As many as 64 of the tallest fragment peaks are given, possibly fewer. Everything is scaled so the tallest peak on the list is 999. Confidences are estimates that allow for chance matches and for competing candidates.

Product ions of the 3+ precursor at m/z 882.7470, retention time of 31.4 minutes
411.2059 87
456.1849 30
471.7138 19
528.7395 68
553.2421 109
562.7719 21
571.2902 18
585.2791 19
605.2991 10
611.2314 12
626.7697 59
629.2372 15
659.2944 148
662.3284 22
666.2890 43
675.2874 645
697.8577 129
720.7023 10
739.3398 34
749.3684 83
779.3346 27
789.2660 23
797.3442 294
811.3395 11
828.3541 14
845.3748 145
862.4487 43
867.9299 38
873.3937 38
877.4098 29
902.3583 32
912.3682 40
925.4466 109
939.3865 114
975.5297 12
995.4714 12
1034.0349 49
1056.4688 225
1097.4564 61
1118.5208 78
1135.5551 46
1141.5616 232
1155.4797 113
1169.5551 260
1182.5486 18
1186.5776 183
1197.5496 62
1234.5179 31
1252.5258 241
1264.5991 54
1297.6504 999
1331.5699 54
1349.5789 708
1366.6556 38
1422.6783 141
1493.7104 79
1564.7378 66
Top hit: LGC(cam)RGDWPNIKPPGWDPSSDTGPH
Probability correct: 0.99
Modified residues: carbamidomethylation on C3
Theoretical neutral mass: 2645.2081 Da
Matched intensity: 78%
Observed mass: 2645.219 Da
Cleavage: one end was not made by the enzyme
Order not fixed by the main ion series: L1-D6, G14-W15, P17-D20, T21-G22, P23-H24
Fragment assignments: 471.7138 (b_8^2); 528.7395 (b_9^2); 553.2421 (int(PPGWD)); 585.2791 (b_10^2); 626.7697 (y_12^2); 659.2944 (b_6); 666.2890 (y_13-H2O^2); 675.2874 (y_13^2); 697.8577 (b_12^2); 739.3398 (y_14^2); 779.3346 (y_8-H2O); 797.3442 (y_8); 828.3541 (b_7-NH3); 845.3748 (b_7); 867.9299 (b_15^2); 912.3682 (y_9); 925.4466 (b_16^2); 1056.4688 (b_9); 1118.5208 (b_20^2); 1141.5616 (a_10); 1155.4797 (y_11); 1169.5551 (b_10); 1197.5496 (b_22^2); 1234.5179 (y_12-H2O); 1252.5258 (y_12); 1297.6504 (b_11); 1331.5699 (y_13-H2O); 1349.5789 (y_13)

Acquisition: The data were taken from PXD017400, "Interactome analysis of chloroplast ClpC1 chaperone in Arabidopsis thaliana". The sample material stems from Arabidopsis thaliana. Sample conditions: material: rosette leaf, StrepTactin affinity eluate. Protease used: trypsin. Acquisition was done on Q Exactive.